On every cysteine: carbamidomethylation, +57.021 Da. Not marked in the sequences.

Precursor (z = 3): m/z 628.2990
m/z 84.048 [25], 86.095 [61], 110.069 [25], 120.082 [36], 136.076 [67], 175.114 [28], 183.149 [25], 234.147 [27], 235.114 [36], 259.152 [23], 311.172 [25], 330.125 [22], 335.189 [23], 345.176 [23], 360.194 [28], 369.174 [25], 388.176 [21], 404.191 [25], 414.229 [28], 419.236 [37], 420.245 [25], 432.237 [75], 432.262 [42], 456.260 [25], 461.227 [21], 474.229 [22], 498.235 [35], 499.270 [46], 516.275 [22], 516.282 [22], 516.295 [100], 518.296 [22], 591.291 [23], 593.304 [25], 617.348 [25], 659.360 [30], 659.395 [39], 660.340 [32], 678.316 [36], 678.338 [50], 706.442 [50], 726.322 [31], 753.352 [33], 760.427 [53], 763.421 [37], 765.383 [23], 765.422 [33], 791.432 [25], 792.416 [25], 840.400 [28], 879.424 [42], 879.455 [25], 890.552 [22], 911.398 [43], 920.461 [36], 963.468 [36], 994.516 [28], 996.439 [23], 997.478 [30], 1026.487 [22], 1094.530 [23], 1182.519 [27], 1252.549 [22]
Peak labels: y4 = 432.237, Y immonium = 136.076, L/I immonium = 86.095, y7 = 760.427, F immonium = 120.082, y8 = 920.461, b6 = 678.316, b9 = 963.468, y6 = 659.360, y4-18 = 414.229, y2 = 234.147, y3 = 335.189, b4 = 474.229
Peptide: YPNVFGIGDCTNLPTSK [90%]
Formula: C83H127N21O27S; Calculated monoisotopic mass: 1881.8931 Da; Error: -9.5 ppm; Bonds covered: 8 of 16; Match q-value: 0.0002; Precursor neutral mass: 1881.875 Da

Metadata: Origin (species): Homo sapiens. Digestion: trypsin. Instrument | TripleTOF 5600.